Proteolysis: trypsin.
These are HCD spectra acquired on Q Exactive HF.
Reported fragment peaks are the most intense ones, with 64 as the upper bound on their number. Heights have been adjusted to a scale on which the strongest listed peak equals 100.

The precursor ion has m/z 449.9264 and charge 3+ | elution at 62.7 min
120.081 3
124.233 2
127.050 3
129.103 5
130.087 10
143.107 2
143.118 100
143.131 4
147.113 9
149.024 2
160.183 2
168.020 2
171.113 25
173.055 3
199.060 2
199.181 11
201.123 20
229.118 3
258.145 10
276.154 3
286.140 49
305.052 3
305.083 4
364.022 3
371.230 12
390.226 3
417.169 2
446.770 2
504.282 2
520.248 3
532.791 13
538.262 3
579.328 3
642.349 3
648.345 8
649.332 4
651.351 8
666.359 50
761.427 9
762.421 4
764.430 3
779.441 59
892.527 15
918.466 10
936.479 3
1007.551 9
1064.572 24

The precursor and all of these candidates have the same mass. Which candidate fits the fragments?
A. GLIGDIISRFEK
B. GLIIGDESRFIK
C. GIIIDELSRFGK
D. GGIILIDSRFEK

Choose A, GLIGDIISRFEK. The b and y ion matches total 13 for A, 6 for B, 4 for C and 6 for D.

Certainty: 99%
Peak identities: y1 = 147.113; y2 = 276.154; y4 = 579.328; y5 = 666.359; y6 = 779.441; y6(2+) = 390.226; y7 = 892.527; y7(2+) = 446.770; y8 = 1007.551; y8(2+) = 504.282; y9 = 1064.572; y9(2+) = 532.791; b2 = 171.113; y1-H2O = 129.103; y1-NH3 = 130.087; y2-H2O = 258.145; y5-H2O = 648.345; y5-NH3 = 649.332; y6-H2O = 761.427; y6-NH3 = 762.421; a2 = 143.118; int GD = 173.055; int IS = 201.123; int DI = 229.118; int IGD = 286.140; imm F = 120.081